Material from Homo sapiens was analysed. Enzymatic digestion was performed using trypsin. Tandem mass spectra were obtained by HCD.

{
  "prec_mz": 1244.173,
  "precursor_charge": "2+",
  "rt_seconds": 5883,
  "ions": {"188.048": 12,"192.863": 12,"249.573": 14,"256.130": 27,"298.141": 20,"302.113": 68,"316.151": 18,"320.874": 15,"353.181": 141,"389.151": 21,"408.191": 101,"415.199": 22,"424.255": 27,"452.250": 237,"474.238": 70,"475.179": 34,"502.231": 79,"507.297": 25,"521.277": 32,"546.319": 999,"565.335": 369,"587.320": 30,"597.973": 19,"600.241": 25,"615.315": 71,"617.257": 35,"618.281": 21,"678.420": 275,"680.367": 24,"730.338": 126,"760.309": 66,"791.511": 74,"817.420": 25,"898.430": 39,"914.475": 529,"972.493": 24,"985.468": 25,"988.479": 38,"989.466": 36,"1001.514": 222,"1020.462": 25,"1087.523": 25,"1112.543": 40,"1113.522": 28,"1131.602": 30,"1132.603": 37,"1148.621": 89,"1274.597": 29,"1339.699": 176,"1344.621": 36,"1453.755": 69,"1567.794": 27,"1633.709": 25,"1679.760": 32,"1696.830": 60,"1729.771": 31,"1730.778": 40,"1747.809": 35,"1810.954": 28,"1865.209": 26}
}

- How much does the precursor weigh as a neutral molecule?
  The neutral mass is 2486.331 Da, from (m/z − 1.00728) × 2.

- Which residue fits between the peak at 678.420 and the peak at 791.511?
  Subtraction gives 113.091, which matches the residue mass of leucine or isoleucine (L/I) (113.084).

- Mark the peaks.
  408.191 y3 +C[+57.0215]TK; 521.277 y4 +I; 817.420 y7 +PAQ; 914.475 y8 +P; 1001.514 y9 +S; 1339.699 y12 +PLQ; 1453.755 y13 +N; 1567.794 y14 +N; 1696.830 y15 +E; 353.181 b3 +[-17.0265]-QLQ; 452.250 b4 +V; 565.335 b5 +L; 678.420 b6 +L; 791.511 b7 +L; 1148.621 b10 +ENN; 1112.543 y10-NH3; 1131.602 b10-NH3; 424.255 a4; 1132.603 b10-NH3 isotope

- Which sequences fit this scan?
  [-17.0265]-QLQVLLLENNPLQSPPAQIC[+57.0215]TK
Confidence: near certain

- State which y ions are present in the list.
  y3, y4, y7, y8, y9, y12, y13, y14 and y15.

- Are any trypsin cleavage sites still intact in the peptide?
  None present.

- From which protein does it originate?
  Leucine-rich repeat and calponin homology domain-containing protein 1 (LRCH1, Q9Y2L9), residues 257 to 278.